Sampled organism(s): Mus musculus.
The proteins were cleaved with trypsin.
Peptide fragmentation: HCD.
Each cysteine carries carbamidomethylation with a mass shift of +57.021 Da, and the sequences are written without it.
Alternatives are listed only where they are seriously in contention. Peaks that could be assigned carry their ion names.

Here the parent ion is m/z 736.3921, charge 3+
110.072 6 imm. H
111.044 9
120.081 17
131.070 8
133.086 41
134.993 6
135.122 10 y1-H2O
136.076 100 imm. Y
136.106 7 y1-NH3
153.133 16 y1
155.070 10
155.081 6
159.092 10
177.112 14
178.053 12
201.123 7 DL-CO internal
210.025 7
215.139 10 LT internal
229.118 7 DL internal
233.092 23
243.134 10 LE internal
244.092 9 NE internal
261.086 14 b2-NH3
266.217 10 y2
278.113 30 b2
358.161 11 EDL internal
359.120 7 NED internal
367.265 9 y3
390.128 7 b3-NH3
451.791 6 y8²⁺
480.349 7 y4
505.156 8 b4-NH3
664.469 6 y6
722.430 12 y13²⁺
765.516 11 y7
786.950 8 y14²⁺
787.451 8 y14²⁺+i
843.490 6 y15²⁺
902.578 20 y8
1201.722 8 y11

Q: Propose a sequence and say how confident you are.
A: YNEDLELEDAIHTAILTLK[+6.0201], confident, 99%

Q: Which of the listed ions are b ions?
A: b2.

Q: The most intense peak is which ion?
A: m/z 136.076 is assigned as imm. Y, that is, the immonium ion of tyrosine.

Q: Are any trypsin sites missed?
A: Missed cleavages: none.